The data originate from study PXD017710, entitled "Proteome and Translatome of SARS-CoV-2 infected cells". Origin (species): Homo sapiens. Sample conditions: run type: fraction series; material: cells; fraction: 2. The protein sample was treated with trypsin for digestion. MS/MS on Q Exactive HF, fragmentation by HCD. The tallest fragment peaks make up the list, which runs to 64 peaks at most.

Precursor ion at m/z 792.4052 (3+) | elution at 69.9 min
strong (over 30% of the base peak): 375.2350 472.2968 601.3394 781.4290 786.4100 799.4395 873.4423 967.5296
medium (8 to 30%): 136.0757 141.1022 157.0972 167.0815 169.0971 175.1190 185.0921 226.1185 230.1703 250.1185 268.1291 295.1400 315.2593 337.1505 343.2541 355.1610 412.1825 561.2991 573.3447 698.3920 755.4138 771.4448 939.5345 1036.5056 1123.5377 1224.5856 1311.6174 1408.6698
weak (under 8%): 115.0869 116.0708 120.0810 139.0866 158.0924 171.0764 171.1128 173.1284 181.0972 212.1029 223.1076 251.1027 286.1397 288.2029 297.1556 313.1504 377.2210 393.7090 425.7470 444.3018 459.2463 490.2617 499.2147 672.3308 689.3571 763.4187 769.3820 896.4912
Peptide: [+229.1629]-LEEPTPAPSTSYSPQADSLR 0.99
Modifications: a TMT 6/10/11-plex tag on the N-terminus; Theoretical neutral mass: 2374.1855 Da; Matched intensity: 89%; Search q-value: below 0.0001; Source protein: Tight junction protein 1 (TJP1, Q07157); Position in protein: 956-975; Taxon: Homo sapiens; Measured neutral mass: 2374.194 Da; Residues whose order the peaks leave open: none
Interpreted peaks: 175.1190 is y1 | 288.2029 is y2 | 375.2350 is y3 | 490.2617 is y4 | 561.2991 is y5 | 689.3571 is y6 | 786.4100 is y7 | 393.7090 is y7^2 | 873.4423 is y8 | 1036.5056 is y9 | 1123.5377 is y10 | 1224.5856 is y11 | 1311.6174 is y12 | 1408.6698 is y13 | 343.2541 is b1 | 472.2968 is b2 | 601.3394 is b3 | 698.3920 is b4 | 799.4395 is b5 | 896.4912 is b6 | 967.5296 is b7 | 158.0924 is y1-17 | 672.3308 is y6-17 | 769.3820 is y7-17 | 781.4290 is b5-18 | 315.2593 is a1 | 444.3018 is a2 | 573.3447 is a3 | 771.4448 is a5 | 939.5345 is a7 | 141.1022 is internal-PA-28 | 157.0972 is internal-PS-28 | 167.0815 is internal-PS-18 | 169.0971 is internal-PA | 185.0921 is internal-PS | 223.1076 is internal-SY-28 | 226.1185 is internal-PQ | 251.1027 is internal-SY | 268.1291 is internal-PST-18 | 286.1397 is internal-PST | 295.1400 is internal-SPQ-18 | 297.1556 is internal-PQA | 313.1504 is internal-SPQ | 412.1825 is internal-PQAD | 499.2147 is internal-PQADS | 136.0757 is immonium Y | 230.1703 is cleaved tag